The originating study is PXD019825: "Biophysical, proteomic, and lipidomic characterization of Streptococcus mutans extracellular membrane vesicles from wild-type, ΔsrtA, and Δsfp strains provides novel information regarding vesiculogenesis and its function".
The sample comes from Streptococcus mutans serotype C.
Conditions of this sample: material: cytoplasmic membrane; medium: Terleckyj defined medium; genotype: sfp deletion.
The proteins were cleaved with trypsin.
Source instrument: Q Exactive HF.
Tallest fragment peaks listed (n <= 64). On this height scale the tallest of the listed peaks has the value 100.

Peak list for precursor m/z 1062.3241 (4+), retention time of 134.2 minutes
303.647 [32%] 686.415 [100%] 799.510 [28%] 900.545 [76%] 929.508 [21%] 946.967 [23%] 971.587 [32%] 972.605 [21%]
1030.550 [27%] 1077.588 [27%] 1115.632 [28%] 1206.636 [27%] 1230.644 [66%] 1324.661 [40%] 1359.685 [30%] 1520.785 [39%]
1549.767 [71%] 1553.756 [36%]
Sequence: EKFTSLLNDYLPVPNVKDYIVTPAVAENGSATLGNLALAK, low, 60%
Observed mass: 4245.267 Da
Peak annotations:
303.647 [32%][n/a] 686.415 [100%][y7] 799.510 [28%][y8] 900.545 [76%][y9] 929.508 [21%][n/a] 946.967 [23%][n/a] 971.587 [32%][y10] 972.605 [21%][n/a]
1030.550 [27%][n/a] 1077.588 [27%][n/a] 1115.632 [28%][y12] 1206.636 [27%][b34^3] 1230.644 [66%][n/a] 1324.661 [40%][b11] 1359.685 [30%][n/a] 1520.785 [39%][b13]
1549.767 [71%][n/a] 1553.756 [36%][n/a]